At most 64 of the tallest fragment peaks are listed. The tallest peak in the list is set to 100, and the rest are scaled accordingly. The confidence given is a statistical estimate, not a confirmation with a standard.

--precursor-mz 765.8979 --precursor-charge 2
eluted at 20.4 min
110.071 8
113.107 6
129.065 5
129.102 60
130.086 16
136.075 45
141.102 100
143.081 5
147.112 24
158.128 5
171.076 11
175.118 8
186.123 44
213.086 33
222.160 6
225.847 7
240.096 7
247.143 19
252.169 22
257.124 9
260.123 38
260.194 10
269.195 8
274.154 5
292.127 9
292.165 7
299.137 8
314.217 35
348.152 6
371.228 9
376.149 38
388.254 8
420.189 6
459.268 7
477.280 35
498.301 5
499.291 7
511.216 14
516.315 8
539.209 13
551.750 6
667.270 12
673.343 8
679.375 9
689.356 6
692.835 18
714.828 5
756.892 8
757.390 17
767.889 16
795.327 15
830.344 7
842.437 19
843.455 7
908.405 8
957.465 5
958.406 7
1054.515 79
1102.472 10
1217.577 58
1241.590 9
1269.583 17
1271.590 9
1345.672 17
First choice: [Carbamidomethyl]-KKYPDYYQQIK
Chance of being right: 70%
Other contenders: K[Carbamidomethyl]KYPDYYQQIK 20%
Protein's organism: Homo sapiens
Neutral mass: 1529.781 Da
Fragment ions, assuming the first: 129.10 [y1-H2O]; 130.09 [y1-NH3]; 136.08 [imm Y]; 147.11 [y1]; 158.13 [a1]; 186.12 [b1]; 213.09 [int. PD]; 257.12 [int. QQ]; 260.19 [y2]; 292.13 [int. YQ]; 292.17 [int. KY]; 314.22 [b2]; 371.23 [y3-NH3]; 376.15 [int. YPD]; 388.25 [y3]; 459.27 [b3-H2O]; 477.28 [b3]; 498.30 [y4-H2O]; 516.32 [y4]; 539.21 [int. YPDY]; 667.27 [int. PDYYQ]; 673.34 [y10++]; 679.38 [y5]; 689.36 [b5]; 756.89 [parent-H2O++]; 757.39 [parent-NH3++]; 795.33 [int. PDYYQQ]; 842.44 [y6]; 957.47 [y7]; 1054.52 [y8]; 1217.58 [y9]; 1271.59 [b9]; 1345.67 [y10]

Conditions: Species: Homo sapiens. Experimental condition: strain: Expi293F; material: purified recombinant PBAF complex bound to acetylated nucleosome; treatment: DSS cross-linking with ADP-BeF3. Digestion was done with trypsin. Fragmentation: HCD; instrument: Q Exactive.